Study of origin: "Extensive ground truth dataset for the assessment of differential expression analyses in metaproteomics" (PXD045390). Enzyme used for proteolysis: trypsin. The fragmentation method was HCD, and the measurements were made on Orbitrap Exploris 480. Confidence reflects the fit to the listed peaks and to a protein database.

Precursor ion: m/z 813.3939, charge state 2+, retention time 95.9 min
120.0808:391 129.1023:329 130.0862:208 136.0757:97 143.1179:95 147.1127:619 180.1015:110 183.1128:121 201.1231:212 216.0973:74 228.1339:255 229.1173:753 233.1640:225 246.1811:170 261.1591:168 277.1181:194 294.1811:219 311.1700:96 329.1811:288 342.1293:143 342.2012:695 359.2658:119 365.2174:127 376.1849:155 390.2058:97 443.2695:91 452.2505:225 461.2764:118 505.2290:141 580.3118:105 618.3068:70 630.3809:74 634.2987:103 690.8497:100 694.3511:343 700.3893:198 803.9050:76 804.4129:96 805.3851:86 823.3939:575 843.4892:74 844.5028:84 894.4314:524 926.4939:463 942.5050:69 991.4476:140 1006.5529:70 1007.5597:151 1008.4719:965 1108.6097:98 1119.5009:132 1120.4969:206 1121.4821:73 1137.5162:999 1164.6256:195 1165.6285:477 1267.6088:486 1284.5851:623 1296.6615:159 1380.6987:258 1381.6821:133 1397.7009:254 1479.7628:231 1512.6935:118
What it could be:
* IDLFENAENQSAFK	very high
Elemental formula: C72H108N18O25 | Theoretical neutral mass: 1624.7733 Da | Precursor error: -0.0 ppm | Matched intensity: 63% | Cleavages seen: 13 of 13
Assigned peaks:
imm. F	120.0808
y(1)-H2O+	129.1023
y(1)-NH3+	130.0862
y(1)+	147.1127
a(2)+	201.1231
int QS	216.0973
b(2)+	229.1173
int LF-CO	233.1640
int LF	261.1591
int FE	277.1181
y(2)+	294.1811
b(3)+	342.2012
y(3)+	365.2174
int DLF	376.1849
y(4)+	452.2505
int DLFE	505.2290
y(5)+	580.3118
b(5)+	618.3068
y(6)+	694.3511
y(7)-H2O+	805.3851
y(7)+	823.3939
y(8)+	894.4314
y(9)-NH3+	991.4476
y(9)+	1008.4719
y(10)-H2O+	1119.5009
y(10)-NH3+	1120.4969
y(10)+	1137.5162
y(11)+	1284.5851
y(13)+	1512.6935
Looks chimeric with: INTMGTYNVIEAAVK [z=2] - b(2)+ 228.1339, y(2)+ 246.1811, b(3)+ 329.1811, y(6)+ 630.3809, y(8)+ 843.4892, y(9)+ 1006.5529, y(11)+ 1164.6256